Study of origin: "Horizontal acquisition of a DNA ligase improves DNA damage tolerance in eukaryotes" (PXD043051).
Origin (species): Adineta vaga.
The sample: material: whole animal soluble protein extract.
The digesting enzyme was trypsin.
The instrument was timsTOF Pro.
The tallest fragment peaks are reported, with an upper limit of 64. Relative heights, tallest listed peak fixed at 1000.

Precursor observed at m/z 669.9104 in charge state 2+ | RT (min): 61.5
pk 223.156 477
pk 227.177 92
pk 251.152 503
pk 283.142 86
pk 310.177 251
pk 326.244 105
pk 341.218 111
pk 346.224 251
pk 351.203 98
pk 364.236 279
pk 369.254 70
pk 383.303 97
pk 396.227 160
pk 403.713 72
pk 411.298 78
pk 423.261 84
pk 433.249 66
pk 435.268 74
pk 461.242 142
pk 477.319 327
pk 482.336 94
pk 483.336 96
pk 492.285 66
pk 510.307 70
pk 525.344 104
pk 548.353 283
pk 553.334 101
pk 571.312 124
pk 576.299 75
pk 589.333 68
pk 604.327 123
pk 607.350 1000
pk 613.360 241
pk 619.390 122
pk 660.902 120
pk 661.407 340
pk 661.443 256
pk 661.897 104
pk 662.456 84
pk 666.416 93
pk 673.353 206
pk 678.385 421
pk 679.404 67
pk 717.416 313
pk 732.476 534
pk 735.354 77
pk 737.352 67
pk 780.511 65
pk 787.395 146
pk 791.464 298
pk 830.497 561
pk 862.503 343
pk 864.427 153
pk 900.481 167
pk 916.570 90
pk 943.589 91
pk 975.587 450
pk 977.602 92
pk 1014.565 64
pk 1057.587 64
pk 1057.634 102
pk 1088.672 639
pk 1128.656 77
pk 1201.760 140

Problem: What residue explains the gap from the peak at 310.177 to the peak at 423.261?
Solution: The distance between the peaks is 113.084, which fits the residue mass of leucine or isoleucine (L/I), 113.084.

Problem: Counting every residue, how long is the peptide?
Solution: Its length is 12 residues.

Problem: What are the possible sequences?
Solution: HLIIALAPSLYK
Conf.: confident, 99%

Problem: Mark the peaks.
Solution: 607.35 = y5, 1088.67 = y10, 732.48 = b7, 251.15 = b2, 223.16 = a2, 975.59 = y9, 678.39 = y6, 862.50 = y8, 661.41 = precursor-NH3++, 477.32 = b4, 791.46 = y7, 548.35 = b5, 364.24 = b3, 661.44 = b6, 346.22 = b3-H2O, 310.18 = y2, 461.24 = internal-PSLY, 1201.76 = y11, 660.90 = precursor-H2O++, 227.18 = internal-LI, 916.57 = b9, 423.26 = y3, 411.30 = internal-LIIA, 369.25 = internal-IALA, 589.33 = y5-H2O, 492.29 = y4-H2O

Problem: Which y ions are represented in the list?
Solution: y2, y3, y5, y6, y7, y8, y9, y10 and y11.

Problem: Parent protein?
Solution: Amine oxidase (EDS130_LOCUS1183, A0A813N9F8, Adineta ricciae), residues 265 to 276 (other genes whose proteins hold it: 1).

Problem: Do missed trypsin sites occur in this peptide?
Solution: No.